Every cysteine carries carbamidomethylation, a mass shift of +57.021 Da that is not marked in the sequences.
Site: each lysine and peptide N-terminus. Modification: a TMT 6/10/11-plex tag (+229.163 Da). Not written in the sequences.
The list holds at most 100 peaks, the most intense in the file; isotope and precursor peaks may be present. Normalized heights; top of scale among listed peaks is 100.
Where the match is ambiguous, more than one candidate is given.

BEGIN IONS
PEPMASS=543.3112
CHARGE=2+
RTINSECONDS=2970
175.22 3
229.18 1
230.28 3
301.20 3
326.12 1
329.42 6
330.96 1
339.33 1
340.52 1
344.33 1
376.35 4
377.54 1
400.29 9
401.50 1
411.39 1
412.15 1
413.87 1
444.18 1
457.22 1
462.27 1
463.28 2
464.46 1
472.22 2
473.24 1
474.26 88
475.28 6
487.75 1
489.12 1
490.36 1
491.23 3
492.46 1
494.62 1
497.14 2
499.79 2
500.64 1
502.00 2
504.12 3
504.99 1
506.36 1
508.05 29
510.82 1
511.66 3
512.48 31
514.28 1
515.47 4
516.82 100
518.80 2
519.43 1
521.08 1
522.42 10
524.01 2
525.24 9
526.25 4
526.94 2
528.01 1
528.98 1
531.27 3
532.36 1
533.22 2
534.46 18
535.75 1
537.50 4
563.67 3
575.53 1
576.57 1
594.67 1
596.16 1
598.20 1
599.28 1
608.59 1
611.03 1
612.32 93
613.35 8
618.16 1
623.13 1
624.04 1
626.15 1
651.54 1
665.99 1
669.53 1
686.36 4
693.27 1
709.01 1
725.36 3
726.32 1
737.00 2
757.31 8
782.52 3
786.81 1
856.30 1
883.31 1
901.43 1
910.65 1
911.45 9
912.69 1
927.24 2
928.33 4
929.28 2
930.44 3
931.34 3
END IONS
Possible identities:
* VAPDLGER: 98%
Modifications: only the fixed ones
Chemical formula: C44[13C]4H81N12[15N]O15
Calculated mass: 1084.6080 Da
Matched intensity: 47%
Bond coverage: 6 of 7
From protein: BTB/POZ domain-containing protein KCTD1 (Kctd1, Q5M956)
Location: 147-154
Organism: Mus musculus
Precursor neutral mass: 1084.608 Da
Order not shown by the fragments: P3-D4
Assigned peaks: 175.22 y1 | 301.20 a1 | 329.42 b1 | 400.29 b2 | 474.26 y4 | 475.28 y4 iso1 | 534.46 p-H2O^2 | 612.32 b4 | 613.35 b4 iso1 | 686.36 y6 | 725.36 b5 | 726.32 b5 iso1 | 757.31 y7 | 782.52 b6 | 911.45 b7

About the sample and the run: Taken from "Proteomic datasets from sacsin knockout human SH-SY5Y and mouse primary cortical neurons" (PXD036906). The sample was obtained from Mus musculus. Protein cleavage by trypsin. The experiment used CID for fragmentation. Fragments were measured at unit resolution, so match them within 0.5 m/z.